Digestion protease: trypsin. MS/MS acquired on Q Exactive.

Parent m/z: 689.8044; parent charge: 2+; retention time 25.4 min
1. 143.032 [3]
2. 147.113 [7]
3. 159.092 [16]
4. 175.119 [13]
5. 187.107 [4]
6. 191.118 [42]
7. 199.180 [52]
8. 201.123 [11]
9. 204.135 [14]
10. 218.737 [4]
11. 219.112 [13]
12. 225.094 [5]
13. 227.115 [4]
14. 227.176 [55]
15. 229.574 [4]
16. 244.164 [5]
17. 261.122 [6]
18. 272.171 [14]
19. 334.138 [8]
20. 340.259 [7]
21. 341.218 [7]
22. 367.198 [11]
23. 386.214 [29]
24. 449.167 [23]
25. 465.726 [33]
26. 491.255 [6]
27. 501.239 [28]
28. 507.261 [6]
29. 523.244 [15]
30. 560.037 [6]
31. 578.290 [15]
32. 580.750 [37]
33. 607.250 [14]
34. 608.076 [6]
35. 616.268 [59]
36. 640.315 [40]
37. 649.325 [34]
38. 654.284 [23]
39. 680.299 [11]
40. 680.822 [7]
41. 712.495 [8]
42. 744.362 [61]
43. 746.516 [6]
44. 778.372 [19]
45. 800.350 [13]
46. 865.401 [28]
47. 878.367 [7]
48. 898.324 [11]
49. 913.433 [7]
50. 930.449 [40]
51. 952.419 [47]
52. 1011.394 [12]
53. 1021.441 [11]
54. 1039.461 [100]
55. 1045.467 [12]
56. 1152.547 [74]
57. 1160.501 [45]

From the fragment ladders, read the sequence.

The neutral mass of the precursor (m/z 689.8044, 2+) is 1377.594 Da.

y series, read from the C-terminus, starting from water plus a proton (19.018):
y1 175.119: +156.101 = R
y2 272.171: +97.052 = P
y3 386.214: +114.043 = N
y4 501.239: +115.025 = D
y5 616.268: +115.029 = D
y6 744.362: +128.094 = K
y7 930.449: +186.087 = W
y8 1045.467: +115.018 = D
y9 1160.501: +115.034 = D
Gap between the last y ion and the whole peptide (MH+): 218.10 = a gap consistent with A + F

b series from the N-terminal end, starting value H+ (1.007):
b2 219.112: +218.105 = a gap consistent with A + F
b3 334.138: +115.026 = D
b4 449.167: +115.029 = D
b ion 878.367: +429.200 = a gap, left open

Reading, N- to C-terminus: [gap 218.105]DDWKDDNPR (unresolved stretches are given as masses).

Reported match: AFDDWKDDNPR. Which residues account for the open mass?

218.105: AF, 218.106 by calculation
The whole peptide comes to 1377.595 Da, against 1377.594 measured.

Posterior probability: 0.99
Identified fragments: y6 at 744.362, y5 at 616.268, y9 at 1160.501, a2 at 191.118, y7 at 930.449, y9++ at 580.750, y7++ at 465.726, y3 at 386.214, y4 at 501.239, b4 at 449.167, y10++ at 654.284, imm. W at 159.092, y8++ at 523.244, y2 at 272.171, b2 at 219.112, y1 at 175.119, y8 at 1045.467, b3 at 334.138, b7 at 878.367